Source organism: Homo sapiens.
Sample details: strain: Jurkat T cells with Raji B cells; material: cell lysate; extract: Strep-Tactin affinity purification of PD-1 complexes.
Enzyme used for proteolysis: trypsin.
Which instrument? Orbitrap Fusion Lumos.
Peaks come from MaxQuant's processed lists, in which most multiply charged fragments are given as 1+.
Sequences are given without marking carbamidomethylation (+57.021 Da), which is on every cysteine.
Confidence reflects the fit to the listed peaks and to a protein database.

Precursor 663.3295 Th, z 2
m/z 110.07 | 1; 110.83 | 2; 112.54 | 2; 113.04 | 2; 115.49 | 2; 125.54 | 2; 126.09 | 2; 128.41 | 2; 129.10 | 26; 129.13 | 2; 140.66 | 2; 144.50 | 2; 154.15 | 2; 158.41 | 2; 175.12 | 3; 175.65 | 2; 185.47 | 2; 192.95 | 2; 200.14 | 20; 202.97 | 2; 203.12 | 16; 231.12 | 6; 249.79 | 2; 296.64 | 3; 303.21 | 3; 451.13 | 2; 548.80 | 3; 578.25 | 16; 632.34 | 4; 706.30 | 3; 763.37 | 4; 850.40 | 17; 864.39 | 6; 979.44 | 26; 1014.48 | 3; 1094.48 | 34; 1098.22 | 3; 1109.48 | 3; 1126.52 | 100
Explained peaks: 1126.52 (y9), 979.44 (y8), 200.14 (b2), 850.40 (y7), 632.34 (y5), 763.37 (y6), 175.12 (y1), 1109.48 (y9-NH3), 303.21 (y2)
Possible peptides:
* AKFESMAEEKR	confident, 99%
Modifications: none
Theoretical neutral mass: 1324.6445 Da
Precursor mass error: -0.1 ppm
Share of listed intensity explained: 54%
Organism: Homo sapiens
Precursor neutral mass: 1324.644 Da
Residues the ladder does not order: A1-K2, A7-E9